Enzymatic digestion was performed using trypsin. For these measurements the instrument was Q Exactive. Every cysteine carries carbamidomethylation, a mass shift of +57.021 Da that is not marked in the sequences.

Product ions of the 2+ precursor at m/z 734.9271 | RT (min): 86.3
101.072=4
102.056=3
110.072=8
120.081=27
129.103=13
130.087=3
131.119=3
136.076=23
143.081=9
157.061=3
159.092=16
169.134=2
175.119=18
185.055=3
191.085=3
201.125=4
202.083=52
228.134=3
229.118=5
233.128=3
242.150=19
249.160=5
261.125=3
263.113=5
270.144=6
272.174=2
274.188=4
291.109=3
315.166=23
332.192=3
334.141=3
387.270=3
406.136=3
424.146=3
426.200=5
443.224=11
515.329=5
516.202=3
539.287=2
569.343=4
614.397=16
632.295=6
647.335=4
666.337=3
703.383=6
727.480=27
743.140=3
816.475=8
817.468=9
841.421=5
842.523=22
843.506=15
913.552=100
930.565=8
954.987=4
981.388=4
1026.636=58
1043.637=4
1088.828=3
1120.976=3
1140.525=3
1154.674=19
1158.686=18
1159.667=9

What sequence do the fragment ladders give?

The precursor ion at m/z 734.9271 carries charge 2+, so its neutral mass is 1467.840 Da.

y ladder as read from the C-terminus, with water plus a proton (19.018) as the base:
y1 175.119: +156.101 = R
y2 274.188: +99.069 = V
y3 387.270: +113.082 = L/I
y4 515.329: +128.059 = Q
y5 614.397: +99.068 = V
y6 727.480: +113.083 = L/I
y(n) 913.552: +186.072 = possibly W, or A + D, or E + G
y(n) 1026.636: +113.084 = L/I
How far from the last y ion to MH+? 442.21 = residues left unassigned

b fragments, read from the N-terminus, starting with one proton (1.007):
b2 202.083: +201.076 = possibly N + S
b3 315.166: +113.083 = L/I
b4 443.224: +128.058 = Q

These singly charged ions give only part of the sequence: <gap 201.076>LQL<gap 186.072>LVQLVR. L stands for leucine or isoleucine, which have the same mass.

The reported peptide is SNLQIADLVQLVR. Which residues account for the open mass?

201.076: SN, 201.075 by calculation
186.072: AD, 186.064 by calculation
Its calculated mass is 1467.841 Da, and the precursor gives 1467.840.

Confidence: 99%
Annotated peaks: 913.552 is y8, 1026.636 is y9, 202.083 is b2, 727.480 is y6, 315.166 is b3, 242.150 is internal LQ, 1154.674 is y10, 175.119 is y1, 614.397 is y5, 443.224 is b4, 515.329 is y4, 426.200 is b4-NH3, 229.118 is internal DL, 101.072 is immonium Q, 201.125 is internal DL-CO, 274.188 is y2, 185.055 is b2-NH3, 228.134 is internal NL, 387.270 is y3, 539.287 is b5-NH3